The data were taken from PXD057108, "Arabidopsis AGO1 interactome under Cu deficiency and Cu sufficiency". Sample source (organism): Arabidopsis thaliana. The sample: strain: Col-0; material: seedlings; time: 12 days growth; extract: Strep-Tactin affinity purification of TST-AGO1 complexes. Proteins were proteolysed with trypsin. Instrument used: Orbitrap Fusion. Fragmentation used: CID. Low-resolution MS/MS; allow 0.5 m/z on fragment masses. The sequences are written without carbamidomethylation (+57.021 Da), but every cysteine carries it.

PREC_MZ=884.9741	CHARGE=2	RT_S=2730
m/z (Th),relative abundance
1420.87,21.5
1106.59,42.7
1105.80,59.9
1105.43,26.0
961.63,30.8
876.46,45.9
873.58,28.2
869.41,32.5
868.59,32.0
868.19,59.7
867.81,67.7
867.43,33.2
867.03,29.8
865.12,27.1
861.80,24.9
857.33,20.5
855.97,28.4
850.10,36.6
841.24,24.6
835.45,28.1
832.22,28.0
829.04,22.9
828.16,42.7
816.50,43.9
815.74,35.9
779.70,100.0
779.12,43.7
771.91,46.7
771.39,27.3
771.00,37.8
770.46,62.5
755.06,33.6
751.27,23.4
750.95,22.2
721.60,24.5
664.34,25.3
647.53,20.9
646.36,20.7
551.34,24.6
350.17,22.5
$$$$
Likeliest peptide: VIHNSIGSPVNSFIER (probable, 90%)
Elemental formula: C78H125N23O24
Explained intensity: 21%
Backbone bonds with an ion: 7 of 15
Neutral mass: 1767.934 Da
Labelled peaks:
- 1105.80: y10
- 779.12: y14 2+
- 961.63: y8
- 835.45: y15 2+
- 664.34: b6
- 551.34: b5
- 721.60: b7
- 350.17: b3
- 647.53: b6-NH3
- 646.36: b6-H2O